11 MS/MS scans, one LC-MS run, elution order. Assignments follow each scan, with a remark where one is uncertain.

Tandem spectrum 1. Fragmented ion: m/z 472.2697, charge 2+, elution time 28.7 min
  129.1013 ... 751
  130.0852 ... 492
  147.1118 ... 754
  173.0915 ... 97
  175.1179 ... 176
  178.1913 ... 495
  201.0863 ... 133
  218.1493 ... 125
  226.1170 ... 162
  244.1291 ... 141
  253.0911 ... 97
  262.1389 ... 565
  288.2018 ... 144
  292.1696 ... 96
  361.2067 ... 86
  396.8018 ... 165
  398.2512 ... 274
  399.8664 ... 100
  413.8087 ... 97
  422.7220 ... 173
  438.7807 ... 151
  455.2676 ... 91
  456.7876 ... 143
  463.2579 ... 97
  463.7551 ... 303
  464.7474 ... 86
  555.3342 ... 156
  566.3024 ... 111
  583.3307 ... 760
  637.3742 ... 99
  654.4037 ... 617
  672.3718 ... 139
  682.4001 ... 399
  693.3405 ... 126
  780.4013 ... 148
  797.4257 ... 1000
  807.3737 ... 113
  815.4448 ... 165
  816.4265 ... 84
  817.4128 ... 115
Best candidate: RLQGQVDK
Estimated confidence: secure
Not ruled out: n/a
Molecular formula: C39H70N14O13; Precursor mass error: +0.2 ppm; Bond coverage: 5 of 7; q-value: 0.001; Precursor neutral mass: 942.525 Da; Stretches of unproven order: R1-Q3
Peak labels:
m/z 129.10: y1-H2O
m/z 130.09: y1-NH3
m/z 147.11: y1
m/z 244.13: y2-H2O
m/z 262.14: y2
m/z 292.17: b5^2
m/z 361.21: y3
m/z 398.25: b3
m/z 455.27: b4
m/z 463.26: prec-H2O^2
m/z 463.76: prec-NH3^2
m/z 555.33: a5
m/z 566.30: b5-NH3
m/z 583.33: b5
m/z 654.40: a6
m/z 682.40: b6
m/z 780.40: b7-NH3
m/z 797.43: b7

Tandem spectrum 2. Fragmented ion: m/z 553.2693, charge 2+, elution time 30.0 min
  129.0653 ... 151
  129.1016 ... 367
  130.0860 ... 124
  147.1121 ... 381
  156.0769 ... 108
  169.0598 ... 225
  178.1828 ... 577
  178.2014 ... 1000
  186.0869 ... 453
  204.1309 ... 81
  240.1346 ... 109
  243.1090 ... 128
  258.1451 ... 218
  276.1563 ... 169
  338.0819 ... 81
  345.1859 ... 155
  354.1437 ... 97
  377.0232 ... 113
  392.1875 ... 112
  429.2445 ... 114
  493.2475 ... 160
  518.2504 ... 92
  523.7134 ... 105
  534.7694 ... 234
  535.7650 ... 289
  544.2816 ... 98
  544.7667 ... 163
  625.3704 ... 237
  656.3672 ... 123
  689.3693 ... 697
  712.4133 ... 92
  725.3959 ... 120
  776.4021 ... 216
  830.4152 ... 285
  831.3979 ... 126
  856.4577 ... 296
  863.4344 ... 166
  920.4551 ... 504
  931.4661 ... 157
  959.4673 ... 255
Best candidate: GQGSSPVAM(+15.99)QK
Estimated confidence: favoured
Not ruled out: n/a
Precursor neutral mass: 1104.524 Da
Peak labels:
m/z 129.10: y1-H2O
m/z 130.09: y1-NH3
m/z 147.11: y1
m/z 169.06: b2-NH3
m/z 186.09: b2
m/z 243.11: b3
m/z 258.15: y2-NH3
m/z 345.19: y6^2
m/z 429.24: y4-CH4SO
m/z 493.25: y4
m/z 625.37: y6-CH4SO
m/z 689.37: y6
m/z 776.40: y7
m/z 856.46: y9-CH4SO
m/z 863.43: y8
m/z 920.46: y9

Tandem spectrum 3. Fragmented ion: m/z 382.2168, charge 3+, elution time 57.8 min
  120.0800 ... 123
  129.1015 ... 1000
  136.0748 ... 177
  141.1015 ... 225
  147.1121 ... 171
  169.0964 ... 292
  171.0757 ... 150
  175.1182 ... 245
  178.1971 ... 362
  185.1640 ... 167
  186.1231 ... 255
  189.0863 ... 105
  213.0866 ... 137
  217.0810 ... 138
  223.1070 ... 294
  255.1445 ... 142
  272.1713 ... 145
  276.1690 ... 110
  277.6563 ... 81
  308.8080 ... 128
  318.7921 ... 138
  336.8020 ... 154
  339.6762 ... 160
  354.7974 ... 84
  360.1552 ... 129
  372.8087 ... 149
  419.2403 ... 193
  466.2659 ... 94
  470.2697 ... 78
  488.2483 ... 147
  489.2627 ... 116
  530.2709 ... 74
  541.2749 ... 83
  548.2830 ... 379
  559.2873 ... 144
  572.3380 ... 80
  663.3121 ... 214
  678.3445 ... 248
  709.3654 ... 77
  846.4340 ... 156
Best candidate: IGKPAPDFKAT
Estimated confidence: favoured
Not ruled out: n/a
Precursor neutral mass: 1143.629 Da
Peak labels:
m/z 120.08: immonium F
m/z 141.10: b3-H2O^2
m/z 339.68: y6^2
m/z 466.27: y4
m/z 678.34: y6
m/z 846.43: y8

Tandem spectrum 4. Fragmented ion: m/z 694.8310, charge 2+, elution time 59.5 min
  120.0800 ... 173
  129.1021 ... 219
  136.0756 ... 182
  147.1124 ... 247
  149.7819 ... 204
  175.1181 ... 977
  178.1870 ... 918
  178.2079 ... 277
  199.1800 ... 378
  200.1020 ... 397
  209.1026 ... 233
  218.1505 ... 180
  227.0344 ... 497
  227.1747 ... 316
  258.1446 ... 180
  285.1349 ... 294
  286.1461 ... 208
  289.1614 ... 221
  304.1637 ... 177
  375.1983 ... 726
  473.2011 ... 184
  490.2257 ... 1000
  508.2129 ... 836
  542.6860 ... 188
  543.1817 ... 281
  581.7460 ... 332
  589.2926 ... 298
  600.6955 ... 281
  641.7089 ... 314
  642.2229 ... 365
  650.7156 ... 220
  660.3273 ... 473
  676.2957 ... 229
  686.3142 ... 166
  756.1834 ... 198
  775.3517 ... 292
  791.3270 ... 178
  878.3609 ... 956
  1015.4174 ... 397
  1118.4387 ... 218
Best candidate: ILFHSDNSGENR
Estimated confidence: secure
Not ruled out: n/a
Molecular formula: C58H89N19O21; Precursor mass error: -0.4 ppm; Bond coverage: 7 of 11; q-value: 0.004; Precursor neutral mass: 1387.647 Da; Stretches of unproven order: N7-E10
Peak labels:
m/z 120.08: immonium F
m/z 175.12: y1
m/z 199.18: a2
m/z 227.17: b2
m/z 289.16: y2
m/z 508.21: y9^2
m/z 581.75: y10^2
m/z 676.30: y6
m/z 686.31: prec-NH3^2
m/z 791.33: y7
m/z 878.36: y8
m/z 1015.42: y9

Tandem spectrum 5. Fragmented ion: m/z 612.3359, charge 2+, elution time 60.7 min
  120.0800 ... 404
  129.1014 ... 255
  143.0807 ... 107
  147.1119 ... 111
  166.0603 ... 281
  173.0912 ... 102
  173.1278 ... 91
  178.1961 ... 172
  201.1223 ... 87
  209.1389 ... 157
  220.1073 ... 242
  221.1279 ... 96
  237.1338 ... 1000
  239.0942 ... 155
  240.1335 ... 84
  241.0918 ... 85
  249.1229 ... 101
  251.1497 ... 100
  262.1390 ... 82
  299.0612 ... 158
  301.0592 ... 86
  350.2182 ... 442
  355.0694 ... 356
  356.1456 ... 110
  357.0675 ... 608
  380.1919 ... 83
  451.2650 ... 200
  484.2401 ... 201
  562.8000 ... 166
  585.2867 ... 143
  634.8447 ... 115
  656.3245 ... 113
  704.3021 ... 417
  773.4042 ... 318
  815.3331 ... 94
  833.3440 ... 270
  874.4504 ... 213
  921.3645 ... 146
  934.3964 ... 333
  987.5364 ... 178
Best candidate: VHLTPEEKTAV
Estimated confidence: favoured
Not ruled out: n/a
Precursor neutral mass: 1222.657 Da
Peak labels:
m/z 209.14: a2
m/z 237.13: b2
m/z 350.22: b3
m/z 356.15: internal PEE
m/z 451.27: b4
m/z 484.24: internal PEEK
m/z 562.80: y10^2
m/z 585.29: internal PEEKT
m/z 656.32: internal PEEKTA
m/z 773.40: y7
m/z 874.45: y8
m/z 987.54: y9

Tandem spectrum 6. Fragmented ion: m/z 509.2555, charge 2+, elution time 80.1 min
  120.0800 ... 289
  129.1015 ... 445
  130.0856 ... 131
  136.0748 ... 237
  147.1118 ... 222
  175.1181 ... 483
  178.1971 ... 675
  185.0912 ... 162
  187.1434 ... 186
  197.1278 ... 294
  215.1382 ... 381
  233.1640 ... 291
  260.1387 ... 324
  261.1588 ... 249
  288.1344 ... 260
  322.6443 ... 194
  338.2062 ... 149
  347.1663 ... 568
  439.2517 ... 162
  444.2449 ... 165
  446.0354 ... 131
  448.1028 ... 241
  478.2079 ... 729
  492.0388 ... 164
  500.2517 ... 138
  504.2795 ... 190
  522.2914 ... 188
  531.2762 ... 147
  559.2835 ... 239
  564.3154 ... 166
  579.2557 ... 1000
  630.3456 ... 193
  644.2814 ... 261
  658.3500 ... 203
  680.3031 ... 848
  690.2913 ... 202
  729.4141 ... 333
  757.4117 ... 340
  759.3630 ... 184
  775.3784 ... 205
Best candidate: (-18.01)-ELLTTMGDR
Estimated confidence: favoured
Not ruled out: n/a
Precursor neutral mass: 1016.496 Da
Peak labels:
m/z 175.12: y1
m/z 197.13: a2
m/z 338.21: b3
m/z 347.17: y3
m/z 439.25: b4
m/z 478.21: y4
m/z 500.25: prec-H2O^2
m/z 522.29: b5-H2O
m/z 579.26: y5
m/z 680.30: y6
m/z 775.38: y7-H2O

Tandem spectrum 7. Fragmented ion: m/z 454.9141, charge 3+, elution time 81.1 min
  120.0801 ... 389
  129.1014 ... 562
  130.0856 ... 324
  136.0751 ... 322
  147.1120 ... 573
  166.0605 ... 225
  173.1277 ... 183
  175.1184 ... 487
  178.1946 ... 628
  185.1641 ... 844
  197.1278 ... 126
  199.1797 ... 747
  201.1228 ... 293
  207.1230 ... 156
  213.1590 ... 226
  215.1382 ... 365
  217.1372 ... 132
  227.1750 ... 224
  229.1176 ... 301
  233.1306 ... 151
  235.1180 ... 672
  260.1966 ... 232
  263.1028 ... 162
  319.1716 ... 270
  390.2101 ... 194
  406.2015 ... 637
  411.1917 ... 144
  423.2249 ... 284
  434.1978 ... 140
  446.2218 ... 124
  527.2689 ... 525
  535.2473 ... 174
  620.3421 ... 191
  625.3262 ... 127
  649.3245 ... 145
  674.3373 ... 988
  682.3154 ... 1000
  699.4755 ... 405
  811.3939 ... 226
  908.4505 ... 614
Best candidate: IVEIPHFASHGR
Estimated confidence: secure
Not ruled out: n/a
Molecular formula: C62H95N19O16; Precursor mass error: +0.0 ppm; Bond coverage: 7 of 11; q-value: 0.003; Precursor neutral mass: 1361.720 Da; Stretches of unproven order: E3-I4, A8-G11
Peak labels:
m/z 120.08: immonium F
m/z 175.12: y1
m/z 185.16: a2
m/z 213.16: b2
m/z 406.20: y7^2
m/z 527.27: y5
m/z 625.33: y11^2
m/z 674.34: y6
m/z 811.39: y7
m/z 908.45: y8

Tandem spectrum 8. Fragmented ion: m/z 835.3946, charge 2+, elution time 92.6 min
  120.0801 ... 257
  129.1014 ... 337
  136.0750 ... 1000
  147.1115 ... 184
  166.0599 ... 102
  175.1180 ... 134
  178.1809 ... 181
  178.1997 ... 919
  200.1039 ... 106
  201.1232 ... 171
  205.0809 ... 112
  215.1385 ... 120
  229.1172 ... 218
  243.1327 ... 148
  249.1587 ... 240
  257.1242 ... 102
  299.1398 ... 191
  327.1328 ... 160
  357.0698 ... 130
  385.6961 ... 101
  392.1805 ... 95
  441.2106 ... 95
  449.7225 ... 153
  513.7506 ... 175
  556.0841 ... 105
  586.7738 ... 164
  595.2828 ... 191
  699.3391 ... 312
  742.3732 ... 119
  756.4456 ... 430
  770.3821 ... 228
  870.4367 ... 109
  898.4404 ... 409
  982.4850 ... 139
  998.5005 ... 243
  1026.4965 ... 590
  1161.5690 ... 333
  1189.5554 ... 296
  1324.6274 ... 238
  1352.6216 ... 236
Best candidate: LRDANEAQQYYLDA
Estimated confidence: secure
Not ruled out: n/a
Molecular formula: C72H108N20O26; Precursor mass error: +0.2 ppm; Bond coverage: 7 of 13; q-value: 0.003; Precursor neutral mass: 1668.775 Da; Stretches of unproven order: L1-E6, D13-A14
Peak labels:
m/z 136.08: immonium Y
m/z 200.10: internal AQ
m/z 201.12: internal LD-CO
m/z 205.08: y2
m/z 229.12: internal LD
m/z 257.12: internal QQ
m/z 299.14: internal YY-CO
m/z 327.13: internal YY
m/z 385.70: b7^2
m/z 392.18: internal YLD
m/z 441.21: b8-NH3^2
m/z 449.72: b8^2
m/z 513.75: b9^2
m/z 586.77: b10-NH3^2
m/z 595.28: b10^2
m/z 699.34: b6
m/z 770.38: b7
m/z 870.44: a8
m/z 898.44: b8
m/z 998.50: a9
m/z 1026.50: b9
m/z 1161.57: a10
m/z 1189.56: b10
m/z 1324.63: a11
m/z 1352.62: b11

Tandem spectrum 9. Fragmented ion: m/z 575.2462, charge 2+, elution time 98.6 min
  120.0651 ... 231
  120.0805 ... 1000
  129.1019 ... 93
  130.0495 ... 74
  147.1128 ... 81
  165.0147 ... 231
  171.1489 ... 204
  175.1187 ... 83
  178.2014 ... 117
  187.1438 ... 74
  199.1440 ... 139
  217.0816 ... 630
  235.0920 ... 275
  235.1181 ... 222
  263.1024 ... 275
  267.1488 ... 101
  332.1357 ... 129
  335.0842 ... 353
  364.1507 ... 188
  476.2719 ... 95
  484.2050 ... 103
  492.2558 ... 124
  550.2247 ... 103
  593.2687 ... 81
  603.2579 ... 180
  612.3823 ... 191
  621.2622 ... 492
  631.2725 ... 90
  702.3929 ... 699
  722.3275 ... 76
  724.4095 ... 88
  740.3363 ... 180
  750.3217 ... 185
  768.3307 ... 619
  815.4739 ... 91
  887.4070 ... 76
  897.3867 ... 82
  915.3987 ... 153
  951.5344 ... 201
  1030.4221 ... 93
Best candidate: HPDEAAFFDT
Estimated confidence: secure
Not ruled out: n/a
Molecular formula: C52H68N12O18; Precursor mass error: +0.3 ppm; Bond coverage: 6 of 9; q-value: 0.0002; Precursor neutral mass: 1148.478 Da; Stretches of unproven order: H1-P2, D3-A5
Peak labels:
m/z 120.07: y1
m/z 120.08: immonium F
m/z 217.08: y2-H2O
m/z 235.09: y2
m/z 235.12: b2
m/z 263.10: internal FD
m/z 332.14: b3-H2O
m/z 364.15: y3-H2O
m/z 484.21: internal PDEAA
m/z 550.22: b5
m/z 593.27: a6
m/z 621.26: b6
m/z 631.27: internal PDEAAF
m/z 740.34: a7
m/z 750.32: b7-H2O
m/z 768.33: b7
m/z 887.41: a8
m/z 897.39: b8-H2O
m/z 915.40: b8
m/z 1030.42: b9

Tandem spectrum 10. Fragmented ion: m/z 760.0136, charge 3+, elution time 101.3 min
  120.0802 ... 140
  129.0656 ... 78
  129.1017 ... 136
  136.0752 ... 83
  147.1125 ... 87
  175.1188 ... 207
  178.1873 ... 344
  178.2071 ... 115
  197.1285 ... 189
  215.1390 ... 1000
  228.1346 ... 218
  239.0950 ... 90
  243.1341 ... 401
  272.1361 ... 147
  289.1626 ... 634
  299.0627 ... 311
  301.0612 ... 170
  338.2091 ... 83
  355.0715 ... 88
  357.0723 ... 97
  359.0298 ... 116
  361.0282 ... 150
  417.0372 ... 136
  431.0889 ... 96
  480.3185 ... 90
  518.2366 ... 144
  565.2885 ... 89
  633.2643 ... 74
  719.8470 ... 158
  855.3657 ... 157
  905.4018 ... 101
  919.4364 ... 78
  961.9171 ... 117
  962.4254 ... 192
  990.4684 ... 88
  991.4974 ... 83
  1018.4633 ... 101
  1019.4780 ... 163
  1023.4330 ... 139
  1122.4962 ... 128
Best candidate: unknown
Precursor neutral mass: 2277.019 Da

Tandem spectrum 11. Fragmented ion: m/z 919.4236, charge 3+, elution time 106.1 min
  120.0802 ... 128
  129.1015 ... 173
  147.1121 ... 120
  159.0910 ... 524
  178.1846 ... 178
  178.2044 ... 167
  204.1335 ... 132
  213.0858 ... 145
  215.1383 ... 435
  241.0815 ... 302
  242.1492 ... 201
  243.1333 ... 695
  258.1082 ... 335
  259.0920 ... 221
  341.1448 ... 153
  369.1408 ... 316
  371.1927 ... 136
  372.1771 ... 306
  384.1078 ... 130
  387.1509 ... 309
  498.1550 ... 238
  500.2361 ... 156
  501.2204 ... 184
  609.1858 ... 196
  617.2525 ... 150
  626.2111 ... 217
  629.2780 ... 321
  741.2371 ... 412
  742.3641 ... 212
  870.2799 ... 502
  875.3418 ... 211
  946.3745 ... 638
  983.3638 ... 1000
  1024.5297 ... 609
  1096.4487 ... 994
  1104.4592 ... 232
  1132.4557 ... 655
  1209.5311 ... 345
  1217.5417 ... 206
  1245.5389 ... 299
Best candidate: RDTEDEEAWIQETEPSATSTYLGK
Estimated confidence: probable
Not ruled out: n/a
Molecular formula: C117H178N30O47; Precursor mass error: +1.1 ppm; Bond coverage: 8 of 23; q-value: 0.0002; Precursor neutral mass: 2755.249 Da; Stretches of unproven order: R1-D5, Q11-E14, P15-L22
Peak labels:
m/z 129.10: y1-H2O
m/z 147.11: y1
m/z 159.09: immonium W
m/z 204.13: y2
m/z 371.19: internal IQE
m/z 617.25: b5
m/z 875.34: b7
m/z 946.37: b8
m/z 1024.53: y10
m/z 1104.46: a9
m/z 1132.46: b9
m/z 1217.54: a10
m/z 1245.54: b10

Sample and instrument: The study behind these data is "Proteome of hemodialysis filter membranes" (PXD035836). This one is from Homo sapiens. Sample details: material: hemodialysis membrane eluate; clinical group: end stage renal disease; treatment: hemodialysis; extract: chaotropic buffer elution; method: Orbitrap Fusion Lumos. Cleavage enzyme: trypsin. Ion dissociation was performed by HCD.